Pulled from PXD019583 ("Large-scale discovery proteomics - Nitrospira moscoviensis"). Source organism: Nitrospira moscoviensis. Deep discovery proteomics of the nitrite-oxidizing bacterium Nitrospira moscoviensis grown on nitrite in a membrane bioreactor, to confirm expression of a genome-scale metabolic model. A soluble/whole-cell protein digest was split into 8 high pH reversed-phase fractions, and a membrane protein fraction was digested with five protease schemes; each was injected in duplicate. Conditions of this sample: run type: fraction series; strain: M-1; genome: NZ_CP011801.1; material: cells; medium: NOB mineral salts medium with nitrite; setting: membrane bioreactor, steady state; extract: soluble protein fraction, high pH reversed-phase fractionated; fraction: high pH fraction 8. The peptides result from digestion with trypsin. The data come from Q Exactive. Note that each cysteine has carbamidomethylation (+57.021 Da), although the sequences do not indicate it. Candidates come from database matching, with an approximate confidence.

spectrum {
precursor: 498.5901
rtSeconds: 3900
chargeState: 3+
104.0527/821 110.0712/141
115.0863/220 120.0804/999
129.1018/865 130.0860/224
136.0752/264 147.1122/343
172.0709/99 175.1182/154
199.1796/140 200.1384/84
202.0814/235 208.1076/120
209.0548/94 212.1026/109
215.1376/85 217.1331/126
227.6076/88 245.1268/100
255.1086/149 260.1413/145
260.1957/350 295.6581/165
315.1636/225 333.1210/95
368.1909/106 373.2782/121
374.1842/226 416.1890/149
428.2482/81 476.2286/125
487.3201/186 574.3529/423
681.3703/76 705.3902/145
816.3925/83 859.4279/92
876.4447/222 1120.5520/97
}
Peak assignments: 120.0804 = imm F | 129.1018 = y1-H2O | 104.0527 = imm M | 574.3529 = y5 | 260.1957 = y2 | 147.1122 = y1 | 202.0814 = internal-SN | 374.1842 = b3 | 315.1636 = internal-SNI | 130.0860 = y1-NH3 | 487.3201 = y4 | 416.1890 = internal-NPFG | 705.3902 = y6 | 260.1413 = b2 | 217.1331 = internal-PF-CO | 373.2782 = y3 | 212.1026 = internal-NP | 245.1268 = internal-PF | 172.0709 = internal-GN | 333.1210 = internal-NMS | 859.4279 = y8-NH3 | 227.6076 = b4-NH3²⁺ | 428.2482 = internal-SNIL
Hits:
1. MKNPFGNMSNILK (99%)
Monoisotopic mass: 1492.7530 Da
Precursor error: -3.1 ppm
Explained intensity: 73%
Backbone bonds with an ion: 8 of 12
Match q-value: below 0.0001
Neutral mass: 1492.748 Da